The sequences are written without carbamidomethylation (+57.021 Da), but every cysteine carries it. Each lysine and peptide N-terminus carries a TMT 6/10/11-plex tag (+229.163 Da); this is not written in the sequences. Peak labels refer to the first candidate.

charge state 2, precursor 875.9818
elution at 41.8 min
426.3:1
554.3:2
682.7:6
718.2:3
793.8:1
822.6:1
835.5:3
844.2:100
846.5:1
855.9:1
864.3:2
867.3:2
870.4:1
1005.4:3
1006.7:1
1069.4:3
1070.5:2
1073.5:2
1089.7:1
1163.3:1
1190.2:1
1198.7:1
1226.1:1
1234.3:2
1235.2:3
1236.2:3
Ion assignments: y8 (1069.4); b3 +PVQ (554.3); y8 M+1 (1070.5)
ID: PVQQPSAFGSM(+15.99)K [0.55]

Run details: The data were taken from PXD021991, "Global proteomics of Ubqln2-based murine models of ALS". Organisms in this study: Homo sapiens and Mus musculus. Experimental condition: material: hippocampus; tmt channels: Ubqln2 knockout and wild type littermates mixed; method: TMT10-plex SPS-MS3, Orbitrap Fusion; fraction: 1. The protease here was trypsin. Fragmented using CID. Low-resolution MS/MS; allow 0.5 m/z on fragment masses.